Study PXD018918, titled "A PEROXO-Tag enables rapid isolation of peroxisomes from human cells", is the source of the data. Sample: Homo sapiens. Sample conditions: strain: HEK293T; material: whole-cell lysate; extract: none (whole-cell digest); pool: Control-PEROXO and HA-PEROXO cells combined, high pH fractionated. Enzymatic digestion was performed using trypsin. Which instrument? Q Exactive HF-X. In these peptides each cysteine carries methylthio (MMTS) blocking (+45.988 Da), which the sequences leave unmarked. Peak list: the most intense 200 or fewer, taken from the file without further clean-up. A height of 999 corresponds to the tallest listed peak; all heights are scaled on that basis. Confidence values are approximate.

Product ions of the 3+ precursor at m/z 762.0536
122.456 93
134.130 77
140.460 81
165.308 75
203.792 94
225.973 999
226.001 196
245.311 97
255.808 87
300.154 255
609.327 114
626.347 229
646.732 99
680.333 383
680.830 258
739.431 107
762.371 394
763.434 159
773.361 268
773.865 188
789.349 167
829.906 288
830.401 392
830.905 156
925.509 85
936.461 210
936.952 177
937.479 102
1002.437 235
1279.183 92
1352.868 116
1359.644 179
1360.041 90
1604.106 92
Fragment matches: 789.349 (y6+); 1002.437 (y8+ +NV); 1359.644 (y11+ +PFL); 680.333 (y11++); 773.361 (y13++ +GE); 829.906 (y14++ +I); 936.461 (y16++ +NV); 300.154 (b3+ +LGE); 626.347 (b6+ +INV); 739.431 (b7+ +I); 925.509 (b9+ +GE); 609.327 (b6-NH3+); 680.830 (y11++ isotope); 773.865 (y13++ isotope); 830.401 (y14++ isotope); 830.905 (y14++ 2nd isotope)
Likeliest peptide: LGEINVIGEPFLNVNCEHIK - probable
Chemical formula: C101H162N26O30S2
Precursor error: -0.1 ppm
Intensity explained: 53%
Bonds covered: 7 of 19
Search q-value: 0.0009
Organism: Homo sapiens
Residues whose order the peaks leave open: L1-E3, N5-V6, G8-E9, P10-L12, N13-V14, N15-K20